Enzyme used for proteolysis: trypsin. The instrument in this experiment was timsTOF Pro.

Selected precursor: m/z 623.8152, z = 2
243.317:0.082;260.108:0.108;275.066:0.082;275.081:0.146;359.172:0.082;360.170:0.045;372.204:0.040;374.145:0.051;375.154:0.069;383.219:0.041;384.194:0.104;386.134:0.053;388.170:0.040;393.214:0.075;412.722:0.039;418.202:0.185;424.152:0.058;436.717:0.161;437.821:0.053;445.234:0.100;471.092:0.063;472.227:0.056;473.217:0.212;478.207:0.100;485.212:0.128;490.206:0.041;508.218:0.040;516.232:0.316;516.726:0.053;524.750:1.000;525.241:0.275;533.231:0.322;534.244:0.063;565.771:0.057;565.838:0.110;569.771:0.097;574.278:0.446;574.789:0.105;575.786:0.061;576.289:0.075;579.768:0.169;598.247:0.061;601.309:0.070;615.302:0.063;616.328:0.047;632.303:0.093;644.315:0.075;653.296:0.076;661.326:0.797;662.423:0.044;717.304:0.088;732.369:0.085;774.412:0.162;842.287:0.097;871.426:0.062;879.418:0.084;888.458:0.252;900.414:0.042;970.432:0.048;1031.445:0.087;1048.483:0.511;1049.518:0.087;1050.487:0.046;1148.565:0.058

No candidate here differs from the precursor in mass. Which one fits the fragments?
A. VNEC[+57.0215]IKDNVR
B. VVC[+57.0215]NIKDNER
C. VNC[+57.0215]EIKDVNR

B (VVC[+57.0215]NIKDNER). The number of matched b and y ions is 1 for A, 10 for B and 2 for C.

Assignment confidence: 99%
Labelled peaks: y3 = 418.202, y4 = 533.231, y5 = 661.326, y6 = 774.412, y7 = 888.458, y8 = 1048.483, y8++ = 524.750, y9++ = 574.278, b3 = 359.172, b4 = 473.217, y7-NH3 = 871.426, y8-NH3 = 1031.445, y8-NH3++ = 516.232, y9-NH3++ = 565.771, precursor-NH3++ = 615.302, internal VC[+57.0215] = 260.108, internal C[+57.0215]N = 275.081